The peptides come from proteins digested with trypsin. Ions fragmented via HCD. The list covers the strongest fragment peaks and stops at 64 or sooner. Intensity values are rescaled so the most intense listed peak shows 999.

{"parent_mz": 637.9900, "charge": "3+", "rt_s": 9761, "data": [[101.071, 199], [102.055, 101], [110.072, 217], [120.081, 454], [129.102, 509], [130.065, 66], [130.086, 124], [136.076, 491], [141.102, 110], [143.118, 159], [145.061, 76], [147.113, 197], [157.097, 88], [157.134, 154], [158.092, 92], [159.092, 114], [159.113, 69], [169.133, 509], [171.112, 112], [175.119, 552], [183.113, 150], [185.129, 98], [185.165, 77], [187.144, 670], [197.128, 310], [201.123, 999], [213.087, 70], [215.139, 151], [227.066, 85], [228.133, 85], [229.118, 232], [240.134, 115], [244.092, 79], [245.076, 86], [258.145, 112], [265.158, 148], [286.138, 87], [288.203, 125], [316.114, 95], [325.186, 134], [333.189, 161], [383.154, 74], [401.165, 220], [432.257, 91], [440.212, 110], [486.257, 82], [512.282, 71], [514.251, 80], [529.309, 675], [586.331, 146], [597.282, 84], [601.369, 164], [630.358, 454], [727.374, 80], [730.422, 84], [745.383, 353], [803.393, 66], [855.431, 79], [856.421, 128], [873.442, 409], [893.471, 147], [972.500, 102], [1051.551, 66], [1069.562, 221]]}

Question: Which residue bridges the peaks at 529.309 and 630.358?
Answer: The interval measures 101.049 and matches threonine (T), residue mass 101.048.

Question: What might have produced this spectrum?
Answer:
1. DLN[Deamidated]GIDLTPVQDTPVASR: probable

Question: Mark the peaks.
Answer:
m/z 175.12: y1
m/z 333.19: y3
m/z 432.26: y4
m/z 529.31: y5
m/z 265.16: y5(2+)
m/z 630.36: y6
m/z 745.38: y7
m/z 873.44: y8
m/z 1069.56: y10
m/z 229.12: b2
m/z 401.17: b4
m/z 514.25: b5
m/z 158.09: y1-17
m/z 512.28: y5-17
m/z 727.37: y7-18
m/z 855.43: y8-18
m/z 856.42: y8-17
m/z 1051.55: y10-18
m/z 383.15: b4-18
m/z 201.12: a2
m/z 486.26: a5
m/z 143.12: internal-GI-28
m/z 169.13: internal-PV-28
m/z 171.11: internal-GI
m/z 187.14: internal-LT-28
m/z 197.13: internal-PV
m/z 215.14: internal-LT
m/z 228.13: internal-VQ
m/z 240.13: internal-VAS-18
m/z 244.09: internal-QD
m/z 258.15: internal-VAS
m/z 286.14: internal-LN[Deamidated]G
m/z 325.19: internal-PVQ
m/z 440.21: internal-PVQD
m/z 101.07: immonium Q

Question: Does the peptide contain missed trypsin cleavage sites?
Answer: Missed cleavages: none.